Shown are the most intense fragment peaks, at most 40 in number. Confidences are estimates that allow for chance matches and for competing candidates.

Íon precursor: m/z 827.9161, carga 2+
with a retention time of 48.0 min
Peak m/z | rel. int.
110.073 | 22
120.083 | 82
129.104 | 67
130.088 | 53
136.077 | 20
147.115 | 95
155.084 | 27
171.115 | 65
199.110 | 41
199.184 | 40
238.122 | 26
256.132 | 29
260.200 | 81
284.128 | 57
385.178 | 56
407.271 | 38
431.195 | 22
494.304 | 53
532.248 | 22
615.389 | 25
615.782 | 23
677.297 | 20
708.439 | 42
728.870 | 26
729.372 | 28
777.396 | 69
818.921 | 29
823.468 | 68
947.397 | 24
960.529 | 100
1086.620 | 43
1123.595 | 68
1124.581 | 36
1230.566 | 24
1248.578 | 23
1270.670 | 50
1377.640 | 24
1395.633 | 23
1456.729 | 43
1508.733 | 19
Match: TPGEFYHN[Deamidated]TLSFLK, 0.99
Modified residues: deamidation on N8
Error: +8.3 ppm
Explained intensity: 90%
Cleavages seen: 12 of 13
Precursor neutral mass: 1653.818 Da
What each peak is:
imm H	110.073
imm F	120.083
y1-H2O	129.104
y1-NH3	130.088
imm Y	136.077
y1	147.115
internal-PG	155.084
a2	171.115
b2	199.110
b3-H2O	238.122
b3	256.132
y2	260.200
internal-PGE	284.128
b4	385.178
y3	407.271
y4	494.304
b5	532.248
b11-H2O 2+	615.782
b6-H2O	677.297
y6	708.439
y12 2+	728.870
y12 2+ isotope	729.372
y13 2+	777.396
p-H2O 2+	818.921
y7	823.468
b8	947.397
y8	960.529
y9	1123.595
b11-H2O	1230.566
b11	1248.578
y10	1270.670
b12-H2O	1377.640
b12	1395.633
y12	1456.729
b13	1508.733

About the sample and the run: The sample derives from Homo sapiens. Protease: trypsin. Fragmentation used: HCD.